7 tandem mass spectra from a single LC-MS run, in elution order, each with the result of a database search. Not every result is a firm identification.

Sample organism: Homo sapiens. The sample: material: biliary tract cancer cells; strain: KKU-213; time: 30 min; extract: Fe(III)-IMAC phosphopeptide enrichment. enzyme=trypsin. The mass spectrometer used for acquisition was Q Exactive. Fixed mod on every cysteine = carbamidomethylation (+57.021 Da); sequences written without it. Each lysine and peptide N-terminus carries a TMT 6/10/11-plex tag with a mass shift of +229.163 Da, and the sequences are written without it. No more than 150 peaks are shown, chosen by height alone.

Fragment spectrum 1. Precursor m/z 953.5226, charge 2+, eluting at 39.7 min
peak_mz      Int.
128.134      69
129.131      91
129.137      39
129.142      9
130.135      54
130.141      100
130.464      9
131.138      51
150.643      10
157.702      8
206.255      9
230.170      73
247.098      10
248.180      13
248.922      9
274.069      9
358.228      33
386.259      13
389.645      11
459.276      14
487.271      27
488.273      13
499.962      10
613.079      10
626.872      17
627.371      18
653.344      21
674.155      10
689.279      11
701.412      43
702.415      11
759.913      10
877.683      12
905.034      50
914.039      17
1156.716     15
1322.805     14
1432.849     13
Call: QEPS(ph)PKPNNK (fairly confident, 90%)
Monoisotopic mass: 1905.0330 Da | Mass error: -1.2 ppm | Organism: Homo sapiens
Peak annotations:
- reporter, 128.134
- reporter, 129.131
- reporter, 129.137
- reporter, 129.142
- reporter, 130.135
- reporter, 130.141
- reporter, 131.138
- intact tag, 230.170
- b1, 358.228
- a2, 459.276
- b2, 487.271
- b2 M+1, 488.273
- b4-H3PO4, 653.344
- y4, 701.412
- y4 M+1, 702.415

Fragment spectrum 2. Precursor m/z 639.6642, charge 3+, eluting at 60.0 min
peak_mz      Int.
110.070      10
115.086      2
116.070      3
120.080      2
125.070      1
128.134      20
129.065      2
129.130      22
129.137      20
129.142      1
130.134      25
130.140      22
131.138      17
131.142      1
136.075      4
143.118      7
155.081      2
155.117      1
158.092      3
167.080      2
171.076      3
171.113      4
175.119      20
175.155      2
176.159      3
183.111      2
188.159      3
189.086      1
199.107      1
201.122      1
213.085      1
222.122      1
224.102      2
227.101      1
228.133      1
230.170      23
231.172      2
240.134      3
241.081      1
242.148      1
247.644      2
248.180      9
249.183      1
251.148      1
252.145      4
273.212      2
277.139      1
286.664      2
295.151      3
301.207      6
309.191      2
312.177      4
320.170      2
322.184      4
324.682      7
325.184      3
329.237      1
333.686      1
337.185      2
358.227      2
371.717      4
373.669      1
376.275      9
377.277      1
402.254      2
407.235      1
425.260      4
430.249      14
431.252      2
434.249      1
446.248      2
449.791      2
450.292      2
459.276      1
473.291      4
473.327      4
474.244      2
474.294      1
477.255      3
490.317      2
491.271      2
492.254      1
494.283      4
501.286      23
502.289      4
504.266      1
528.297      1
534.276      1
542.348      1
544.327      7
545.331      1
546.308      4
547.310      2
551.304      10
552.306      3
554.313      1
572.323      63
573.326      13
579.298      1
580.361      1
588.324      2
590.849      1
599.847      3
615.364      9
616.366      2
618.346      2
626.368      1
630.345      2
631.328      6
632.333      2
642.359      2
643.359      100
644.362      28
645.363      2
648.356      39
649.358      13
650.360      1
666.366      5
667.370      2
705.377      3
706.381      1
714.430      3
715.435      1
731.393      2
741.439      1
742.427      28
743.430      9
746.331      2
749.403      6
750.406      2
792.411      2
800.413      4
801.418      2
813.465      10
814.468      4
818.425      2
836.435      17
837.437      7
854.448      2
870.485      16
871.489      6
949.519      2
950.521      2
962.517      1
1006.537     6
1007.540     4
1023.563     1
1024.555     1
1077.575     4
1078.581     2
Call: AEAAAVAGLSTPGS(ph)LHR (confident, 99%)
Monoisotopic mass: 1915.9720 Da | Mass error: -0.6 ppm | Organism: Homo sapiens
Peak annotations:
- immonium H, 110.070
- reporter, 128.134
- internal AG, 129.065
- reporter, 129.130
- reporter, 129.137
- reporter, 129.142
- reporter, 130.134
- reporter, 130.140
- reporter, 131.138
- reporter, 131.142
- internal AV-CO, 143.118
- internal PG, 155.081
- y1-NH3, 158.092
- internal ST-H2O, 171.076
- internal AV, 171.113
- y1, 175.119
- internal LS-H2O, 183.111
- internal ST, 189.086
- internal TP, 199.107
- internal LS, 201.122
- internal VAG, 228.133
- intact tag, 230.170
- intact tag M+1, 231.172
- internal AAV, 242.148
- y4-H3PO4 2+, 247.644
- internal LH, 251.148
- a1, 273.212
- y2-NH3, 295.151
- b1, 301.207
- y2, 312.177
- y6-H3PO4 2+, 324.682
- y6-H3PO4 2+ M+1, 325.184
- y6 2+, 373.669
- a2, 402.254
- y3, 425.260
- b2, 430.249
- b2 M+1, 431.252
- a3, 473.291
- a3 M+1, 474.294
- y4-H3PO4, 494.283
- b3, 501.286
- b3 M+1, 502.289
- a4, 544.327
- a4 M+1, 545.331
- y5-H3PO4, 551.304
- y5-H3PO4 M+1, 552.306
- b4-H2O, 554.313
- b4, 572.323
- b4 M+1, 573.326
- a5, 615.364
- a5 M+1, 616.366
- b5, 643.359
- b5 M+1, 644.362
- b5 M+2, 645.363
- y6-H3PO4, 648.356
- y6-H3PO4 M+1, 649.358
- y6-H3PO4 M+2, 650.360
- a6, 714.430
- a6 M+1, 715.435
- b6, 742.427
- b6 M+1, 743.430
- y6, 746.331
- y7-H3PO4, 749.403
- y7-H3PO4 M+1, 750.406
- b7, 813.465
- b7 M+1, 814.468
- y8-H3PO4, 836.435
- y8-H3PO4 M+1, 837.437
- b8, 870.485
- b8 M+1, 871.489
- y9-H3PO4, 949.519
- y9-H3PO4 M+1, 950.521
- y10-H3PO4, 1006.537
- y10-H3PO4 M+1, 1007.540
- y11-H3PO4, 1077.575
- y11-H3PO4 M+1, 1078.581

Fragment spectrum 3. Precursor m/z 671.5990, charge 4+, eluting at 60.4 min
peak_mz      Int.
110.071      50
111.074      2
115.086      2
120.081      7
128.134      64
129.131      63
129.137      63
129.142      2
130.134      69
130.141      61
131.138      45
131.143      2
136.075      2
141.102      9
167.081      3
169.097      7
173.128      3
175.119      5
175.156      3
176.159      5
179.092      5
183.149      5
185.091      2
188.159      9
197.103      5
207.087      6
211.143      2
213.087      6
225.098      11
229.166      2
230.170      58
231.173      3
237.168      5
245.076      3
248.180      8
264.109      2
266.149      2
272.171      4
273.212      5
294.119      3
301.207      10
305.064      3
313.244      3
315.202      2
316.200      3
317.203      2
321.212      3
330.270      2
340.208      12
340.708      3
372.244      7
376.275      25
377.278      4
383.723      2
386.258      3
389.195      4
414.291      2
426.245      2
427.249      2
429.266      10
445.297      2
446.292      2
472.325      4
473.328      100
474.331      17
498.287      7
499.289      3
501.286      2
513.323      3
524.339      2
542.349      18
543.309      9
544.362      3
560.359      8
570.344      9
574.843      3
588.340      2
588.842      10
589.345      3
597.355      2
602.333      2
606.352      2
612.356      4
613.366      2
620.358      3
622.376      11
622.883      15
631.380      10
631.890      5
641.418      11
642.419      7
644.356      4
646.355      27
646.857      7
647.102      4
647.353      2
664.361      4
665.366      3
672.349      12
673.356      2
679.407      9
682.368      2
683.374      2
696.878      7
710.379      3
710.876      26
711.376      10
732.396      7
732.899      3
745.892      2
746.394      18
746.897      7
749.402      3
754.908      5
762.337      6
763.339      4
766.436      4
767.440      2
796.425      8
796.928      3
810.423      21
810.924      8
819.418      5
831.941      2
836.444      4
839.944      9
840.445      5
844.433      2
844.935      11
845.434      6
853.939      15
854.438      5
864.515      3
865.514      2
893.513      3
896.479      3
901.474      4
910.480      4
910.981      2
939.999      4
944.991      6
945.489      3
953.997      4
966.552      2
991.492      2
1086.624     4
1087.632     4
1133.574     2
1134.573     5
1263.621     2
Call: AQNEFKDEAQSLSHS(ph)PK (confident, 98%)
Monoisotopic mass: 2682.3623 Da | Mass error: +1.7 ppm | Organism: Homo sapiens
Peak annotations:
- immonium H, 110.071
- immonium H M+1, 111.074
- immonium F, 120.081
- reporter, 128.134
- reporter, 129.131
- reporter, 129.137
- reporter, 129.142
- reporter, 130.134
- reporter, 130.141
- reporter, 131.138
- reporter, 131.143
- internal SH-CO, 197.103
- internal SH-H2O, 207.087
- internal SH, 225.098
- intact tag, 230.170
- intact tag M+1, 231.173
- y2 2+, 237.168
- internal DE, 245.076
- a1, 273.212
- b1, 301.207
- internal HS(ph), 305.064
- y4-H3PO4 2+, 340.208
- y4-H3PO4 2+ M+1, 340.708
- y1, 376.275
- y1 M+1, 377.278
- y5-H3PO4 2+, 383.723
- y4 2+, 389.195
- b2, 429.266
- y2, 473.328
- y2 M+1, 474.331
- y3-H3PO4, 542.349
- b3, 543.309
- b6 2+, 588.842
- b6 2+ M+1, 589.345
- internal KDE, 602.333
- internal FKD, 620.358
- b7 2+, 646.355
- b7 2+ M+1, 646.857
- precursor-H3PO4 4+, 647.102
- precursor-H3PO4 4+ M+1, 647.353
- y4-H3PO4, 679.407
- b8 2+, 710.876
- b8 2+ M+1, 711.376
- b9 2+, 746.394
- b9 2+ M+1, 746.897
- internal EFKD, 749.402
- y5-H3PO4, 766.436
- y5-H3PO4 M+1, 767.440
- b10 2+, 810.423
- b10 2+ M+1, 810.924
- b5, 819.418
- b11-H2O 2+, 844.935
- b11-H2O 2+ M+1, 845.434
- b11 2+, 853.939
- b11 2+ M+1, 854.438
- b12-H2O 2+, 901.474
- b12 2+, 910.480
- b12 2+ M+1, 910.981
- b13-H2O 2+, 944.991
- b13-H2O 2+ M+1, 945.489
- b13 2+, 953.997
- y7-H3PO4, 966.552
- y9, 1263.621

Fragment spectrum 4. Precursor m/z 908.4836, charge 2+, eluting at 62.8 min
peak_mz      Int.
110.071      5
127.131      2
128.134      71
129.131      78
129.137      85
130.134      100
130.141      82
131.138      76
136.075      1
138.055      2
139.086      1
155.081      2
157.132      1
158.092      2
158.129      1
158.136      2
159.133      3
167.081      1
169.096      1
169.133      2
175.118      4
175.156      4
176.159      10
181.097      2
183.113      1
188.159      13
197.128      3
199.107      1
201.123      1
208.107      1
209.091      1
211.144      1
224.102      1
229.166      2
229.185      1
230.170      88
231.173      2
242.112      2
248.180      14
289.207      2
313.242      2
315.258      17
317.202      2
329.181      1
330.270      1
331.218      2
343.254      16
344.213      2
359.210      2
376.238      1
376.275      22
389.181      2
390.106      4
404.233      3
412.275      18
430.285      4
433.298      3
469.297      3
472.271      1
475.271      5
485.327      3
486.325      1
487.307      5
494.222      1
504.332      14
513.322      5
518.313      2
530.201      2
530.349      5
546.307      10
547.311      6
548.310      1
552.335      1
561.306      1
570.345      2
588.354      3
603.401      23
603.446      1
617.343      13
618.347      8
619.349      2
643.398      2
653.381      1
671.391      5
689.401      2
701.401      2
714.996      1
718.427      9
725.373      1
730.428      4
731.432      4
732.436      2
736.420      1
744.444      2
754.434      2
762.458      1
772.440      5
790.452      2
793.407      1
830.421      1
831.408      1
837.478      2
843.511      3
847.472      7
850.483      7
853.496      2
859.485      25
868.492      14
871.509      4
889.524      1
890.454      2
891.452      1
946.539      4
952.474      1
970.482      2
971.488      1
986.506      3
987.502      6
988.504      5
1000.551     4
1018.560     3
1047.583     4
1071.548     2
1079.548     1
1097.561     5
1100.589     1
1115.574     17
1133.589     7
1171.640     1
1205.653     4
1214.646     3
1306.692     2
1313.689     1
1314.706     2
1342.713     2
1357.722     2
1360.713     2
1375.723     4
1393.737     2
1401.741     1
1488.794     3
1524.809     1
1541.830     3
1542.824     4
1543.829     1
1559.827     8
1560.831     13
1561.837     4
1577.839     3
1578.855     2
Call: LST(ph)GTTVEDVQK (tentative, 45%) or LS(ph)TGTTVEDVQK (doubtful, 30%) or LSTGT(ph)TVEDVQK (doubtful, 15%) or LSTGTT(ph)VEDVQK (doubtful, 5%)
The fragments leave the site open.
Organism: Homo sapiens
Peak annotations, assuming the first:
- reporter, 127.131
- reporter, 128.134
- reporter, 129.131
- reporter, 129.137
- reporter, 130.134
- reporter, 130.141
- reporter, 131.138
- intact tag, 230.170
- intact tag M+1, 231.173
- a1, 315.258
- b1, 343.254
- y1, 376.275
- b2-H2O, 412.275
- b2, 430.285
- y2-H2O, 486.325
- y2-NH3, 487.307
- y2, 504.332
- b3-H3PO4, 513.322
- b4-H3PO4, 570.345
- y3, 603.401
- b5-H3PO4, 671.391
- y4-NH3, 701.401
- y4, 718.427
- b6-H3PO4, 772.440
- y5, 847.472
- precursor-H3PO4 2+, 859.485
- b7-H3PO4, 871.509
- y6, 946.539
- b8-H3PO4, 1000.551
- y7, 1047.583
- b9-H3PO4, 1115.574
- y9, 1205.653
- b10-H3PO4, 1214.646
- b11-H3PO4, 1342.713
- y11-H3PO4, 1375.723

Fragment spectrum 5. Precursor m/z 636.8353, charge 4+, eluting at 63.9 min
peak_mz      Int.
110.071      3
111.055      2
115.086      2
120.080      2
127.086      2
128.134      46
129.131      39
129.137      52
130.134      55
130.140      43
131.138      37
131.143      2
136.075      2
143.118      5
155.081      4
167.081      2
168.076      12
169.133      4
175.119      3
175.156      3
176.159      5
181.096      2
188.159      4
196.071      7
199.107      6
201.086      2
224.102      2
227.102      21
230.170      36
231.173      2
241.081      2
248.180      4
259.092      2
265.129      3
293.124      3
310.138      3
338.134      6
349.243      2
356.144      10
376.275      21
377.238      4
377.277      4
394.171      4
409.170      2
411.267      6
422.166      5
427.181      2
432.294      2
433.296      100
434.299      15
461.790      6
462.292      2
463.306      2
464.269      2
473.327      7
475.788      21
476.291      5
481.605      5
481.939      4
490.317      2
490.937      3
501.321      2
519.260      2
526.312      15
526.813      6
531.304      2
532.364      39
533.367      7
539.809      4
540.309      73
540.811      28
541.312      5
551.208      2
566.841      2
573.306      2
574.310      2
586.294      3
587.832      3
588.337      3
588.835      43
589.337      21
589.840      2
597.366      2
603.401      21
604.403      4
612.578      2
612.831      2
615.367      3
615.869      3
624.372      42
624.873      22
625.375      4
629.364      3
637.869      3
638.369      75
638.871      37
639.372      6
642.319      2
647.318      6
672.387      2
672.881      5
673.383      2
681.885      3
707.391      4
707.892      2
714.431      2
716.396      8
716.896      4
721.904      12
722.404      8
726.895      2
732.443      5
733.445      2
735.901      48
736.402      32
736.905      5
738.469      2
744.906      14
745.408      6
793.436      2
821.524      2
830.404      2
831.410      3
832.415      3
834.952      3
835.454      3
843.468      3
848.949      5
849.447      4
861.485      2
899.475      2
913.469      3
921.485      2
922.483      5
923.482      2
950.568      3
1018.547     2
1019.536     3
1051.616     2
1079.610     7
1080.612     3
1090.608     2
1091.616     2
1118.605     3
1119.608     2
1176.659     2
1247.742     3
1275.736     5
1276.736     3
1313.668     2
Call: FSKEEPVS(ph)SGPEEAVGK (tentative, 60%) or FSKEEPVSS(ph)GPEEAVGK (tentative, 40%)
The fragments leave the site open.
Organism: Homo sapiens
Peak annotations, assuming the first:
- immonium F, 120.080
- internal GP-CO, 127.086
- reporter, 128.134
- reporter, 129.131
- reporter, 129.137
- reporter, 130.134
- reporter, 130.140
- reporter, 131.138
- reporter, 131.143
- internal GP, 155.081
- internal EP-CO, 199.107
- internal EA, 201.086
- internal EP, 227.102
- intact tag, 230.170
- intact tag M+1, 231.173
- internal EE-H2O, 241.081
- internal EE, 259.092
- internal EEP-H2O, 338.134
- a1, 349.243
- internal EEP, 356.144
- y1, 376.275
- b1, 377.238
- y1 M+1, 377.277
- b3 2+, 411.267
- internal PEEA, 427.181
- y2, 433.296
- y2 M+1, 434.299
- b2, 464.269
- b4 2+, 475.788
- b4 2+ M+1, 476.291
- b5-H2O 2+, 531.304
- y3, 532.364
- y3 M+1, 533.367
- b5 2+, 540.309
- b5 2+ M+1, 540.811
- b5 2+ M+2, 541.312
- b6 2+, 588.835
- b6 2+ M+1, 589.337
- b6 2+ M+2, 589.840
- y4, 603.401
- y4 M+1, 604.403
- b7-H2O 2+, 629.364
- b8-H3PO4 2+, 672.881
- b8-H3PO4 2+ M+1, 673.383
- y5-H2O, 714.431
- b9-H3PO4 2+, 716.396
- b9-H3PO4 2+ M+1, 716.896
- y5, 732.443
- y5 M+1, 733.445
- b10-H3PO4 2+, 744.906
- b10-H3PO4 2+ M+1, 745.408
- b11-H3PO4 2+, 793.436
- b3, 821.524
- y6-H2O, 843.468
- y6, 861.485
- b13-H3PO4 2+, 922.483
- b4, 950.568
- a5, 1051.616
- b5, 1079.610
- b5 M+1, 1080.612
- b6, 1176.659
- a7, 1247.742
- b7, 1275.736
- b7 M+1, 1276.736

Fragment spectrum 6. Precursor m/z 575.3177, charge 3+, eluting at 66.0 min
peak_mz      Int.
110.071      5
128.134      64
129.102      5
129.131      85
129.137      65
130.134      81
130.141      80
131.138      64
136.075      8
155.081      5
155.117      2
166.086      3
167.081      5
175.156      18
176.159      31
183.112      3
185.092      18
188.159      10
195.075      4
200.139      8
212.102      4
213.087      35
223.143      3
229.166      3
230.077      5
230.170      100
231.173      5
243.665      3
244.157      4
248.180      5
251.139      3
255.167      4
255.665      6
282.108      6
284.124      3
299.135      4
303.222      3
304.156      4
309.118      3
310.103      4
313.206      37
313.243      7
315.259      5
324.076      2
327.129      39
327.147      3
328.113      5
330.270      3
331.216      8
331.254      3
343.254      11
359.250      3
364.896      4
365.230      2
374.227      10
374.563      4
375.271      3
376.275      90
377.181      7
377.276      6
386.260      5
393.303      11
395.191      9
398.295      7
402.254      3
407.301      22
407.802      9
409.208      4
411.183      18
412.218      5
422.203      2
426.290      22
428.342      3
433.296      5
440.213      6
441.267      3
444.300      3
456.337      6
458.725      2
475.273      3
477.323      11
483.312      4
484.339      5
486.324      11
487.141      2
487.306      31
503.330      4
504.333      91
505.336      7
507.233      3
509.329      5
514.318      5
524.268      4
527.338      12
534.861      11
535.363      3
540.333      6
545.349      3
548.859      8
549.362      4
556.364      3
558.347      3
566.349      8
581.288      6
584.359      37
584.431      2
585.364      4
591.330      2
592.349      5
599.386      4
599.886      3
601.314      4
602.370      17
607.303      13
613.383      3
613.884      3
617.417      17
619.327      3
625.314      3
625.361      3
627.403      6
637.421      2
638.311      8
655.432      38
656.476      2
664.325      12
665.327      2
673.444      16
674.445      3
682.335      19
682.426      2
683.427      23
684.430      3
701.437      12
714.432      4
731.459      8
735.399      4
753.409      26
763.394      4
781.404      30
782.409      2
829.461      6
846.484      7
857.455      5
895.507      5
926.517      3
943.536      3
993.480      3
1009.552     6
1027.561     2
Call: T(ph)ITGVPDNIQK (confident, 99%)
Monoisotopic mass: 1722.9323 Da | Mass error: -0.6 ppm | Organism: Homo sapiens
Peak annotations:
- reporter, 128.134
- reporter, 129.131
- reporter, 129.137
- reporter, 130.134
- reporter, 130.141
- reporter, 131.138
- intact tag, 230.170
- intact tag M+1, 231.173
- y2-NH3 2+, 244.157
- internal PDN, 327.129
- y1-NH3, 359.250
- y1, 376.275
- y1 M+1, 377.276
- b1, 411.183
- b2-H3PO4, 426.290
- internal PDNI, 440.213
- y2-H2O, 486.324
- y2-NH3, 487.306
- y2, 504.333
- y2 M+1, 505.336
- b2, 524.268
- b3-H3PO4, 527.338
- b4-H3PO4, 584.359
- b4-H3PO4 M+1, 585.364
- b3-H2O, 607.303
- y3, 617.417
- b3, 625.314
- b4-H2O, 664.325
- b4-H2O M+1, 665.327
- b4, 682.335
- b5-H3PO4, 683.427
- b5-H3PO4 M+1, 684.430
- y4-NH3, 714.432
- y4, 731.459
- a5, 753.409
- b5-H2O, 763.394
- b5, 781.404
- b5 M+1, 782.409
- y5-NH3, 829.461
- y5, 846.484
- b7-H3PO4, 895.507
- y6-NH3, 926.517
- y6, 943.536
- b7, 993.480
- b8-H3PO4, 1009.552

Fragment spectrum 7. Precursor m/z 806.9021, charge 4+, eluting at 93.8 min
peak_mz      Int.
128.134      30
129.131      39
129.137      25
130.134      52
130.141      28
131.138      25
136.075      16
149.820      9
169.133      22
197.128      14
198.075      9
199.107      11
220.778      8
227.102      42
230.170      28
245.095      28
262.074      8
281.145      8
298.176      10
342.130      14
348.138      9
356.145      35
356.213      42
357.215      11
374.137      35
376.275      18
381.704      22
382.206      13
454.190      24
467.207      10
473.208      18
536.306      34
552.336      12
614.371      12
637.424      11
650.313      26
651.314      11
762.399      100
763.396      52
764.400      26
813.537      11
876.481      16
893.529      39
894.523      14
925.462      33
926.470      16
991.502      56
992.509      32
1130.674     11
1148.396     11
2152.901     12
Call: GS(ph)PVLLDPEELAPVTPM(ox)EVYPECK (fairly confident, 90%)
Monoisotopic mass: 3223.5840 Da | Mass error: -1.4 ppm | Organism: Homo sapiens
Peak annotations:
- reporter, 128.134
- reporter, 129.131
- reporter, 129.137
- reporter, 130.134
- reporter, 130.141
- reporter, 131.138
- immonium Y, 136.075
- internal PV-CO, 169.133
- internal PV, 197.128
- internal TP, 199.107
- internal PE, 227.102
- intact tag, 230.170
- internal PM(ox), 245.095
- internal PVT, 298.176
- internal DPE, 342.130
- internal PEE, 356.145
- b2-H3PO4, 356.213
- b2-H3PO4 M+1, 357.215
- internal PM(ox)E, 374.137
- y1, 376.275
- y4 2+, 381.704
- y4 2+ M+1, 382.206
- b2, 454.190
- internal PM(ox)EV, 473.208
- y2, 536.306
- b4-H3PO4, 552.336
- b4, 650.313
- b4 M+1, 651.314
- y4, 762.399
- y4 M+1, 763.396
- y4 M+2, 764.400
- b6, 876.481
- b7-H3PO4, 893.529
- y5, 925.462
- y5 M+1, 926.470
- b7, 991.502
- b7 M+1, 992.509